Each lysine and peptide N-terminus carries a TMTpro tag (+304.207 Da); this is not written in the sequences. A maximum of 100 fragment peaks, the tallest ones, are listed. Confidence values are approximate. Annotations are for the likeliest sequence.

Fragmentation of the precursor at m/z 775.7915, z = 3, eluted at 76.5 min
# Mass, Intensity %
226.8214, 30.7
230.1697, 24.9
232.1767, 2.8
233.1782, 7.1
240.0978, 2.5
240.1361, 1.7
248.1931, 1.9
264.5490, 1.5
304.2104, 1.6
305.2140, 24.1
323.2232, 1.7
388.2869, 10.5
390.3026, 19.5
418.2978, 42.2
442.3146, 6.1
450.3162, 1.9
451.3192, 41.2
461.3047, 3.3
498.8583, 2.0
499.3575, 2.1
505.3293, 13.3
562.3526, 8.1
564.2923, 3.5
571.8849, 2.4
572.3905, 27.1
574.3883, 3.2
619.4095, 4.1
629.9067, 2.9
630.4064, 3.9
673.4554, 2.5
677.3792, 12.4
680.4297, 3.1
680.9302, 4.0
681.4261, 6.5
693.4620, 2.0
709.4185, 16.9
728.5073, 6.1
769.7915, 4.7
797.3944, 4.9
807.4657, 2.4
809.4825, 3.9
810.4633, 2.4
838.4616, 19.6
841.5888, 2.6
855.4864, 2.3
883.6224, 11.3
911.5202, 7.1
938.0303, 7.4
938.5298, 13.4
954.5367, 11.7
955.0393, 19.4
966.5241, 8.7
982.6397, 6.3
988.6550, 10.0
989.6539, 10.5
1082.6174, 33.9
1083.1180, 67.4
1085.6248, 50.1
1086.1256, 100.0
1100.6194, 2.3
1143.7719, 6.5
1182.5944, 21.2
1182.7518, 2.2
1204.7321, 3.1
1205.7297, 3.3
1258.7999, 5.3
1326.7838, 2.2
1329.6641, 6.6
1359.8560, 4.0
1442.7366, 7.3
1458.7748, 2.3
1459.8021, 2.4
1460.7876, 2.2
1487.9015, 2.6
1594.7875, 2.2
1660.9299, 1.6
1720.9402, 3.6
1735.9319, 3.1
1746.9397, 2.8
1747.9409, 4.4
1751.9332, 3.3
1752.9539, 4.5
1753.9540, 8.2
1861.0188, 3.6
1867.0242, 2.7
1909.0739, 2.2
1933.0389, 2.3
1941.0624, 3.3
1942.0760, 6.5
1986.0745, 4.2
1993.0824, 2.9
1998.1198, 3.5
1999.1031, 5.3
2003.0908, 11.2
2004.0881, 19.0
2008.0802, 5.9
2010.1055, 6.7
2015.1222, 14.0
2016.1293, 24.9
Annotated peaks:
y(1): 451.3192
y(2): 883.6224
y(2)++: 442.3146
y(3)++: 498.8583
y(4): 1143.7719
y(4)++: 572.3905
y(5): 1258.7999
y(5)++: 629.9067
y(6): 1359.8560
y(6)++: 680.4297
y(7): 1487.9015
y(11)++: 954.5367
b(1): 418.2978
b(2): 505.3293
b(3): 562.3526
b(4): 709.4185
b(5): 838.4616
b(6): 966.5241
b(8): 1182.5944
b(9): 1329.6641
b(10): 1442.7366
b(11)++: 938.0303
a(1): 390.3026
a(4): 681.4261
a(5): 810.4633
a(6): 938.5298
parent-H2O+++: 769.7915
internal-FLK: 693.4620
intact tag: 305.2140
y(3)++ iso1: 499.3575
y(5)++ iso1: 630.4064
y(6)++ iso1: 680.9302
y(11)++ iso1: 955.0393
Possible identities:
* ISGFEQTDFLKK 99%
Modifications: only the fixed ones
Theoretical neutral mass: 2324.3562 Da
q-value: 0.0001
Protein match: beta-lactamase (Bd3212, Q6MIE8)
Location: 185-196
Species: Bdellovibrio bacteriovorus
Measured neutral mass: 2324.353 Da

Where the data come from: Sample from Bdellovibrio bacteriovorus HD100. Conditions of this sample: strain: HD100 and K-12 MG1655; material: cell pellet; genotype: wild type; medium: Ca/HEPES buffer. Enzymatic digestion was performed using trypsin. Source instrument: Orbitrap Fusion Lumos.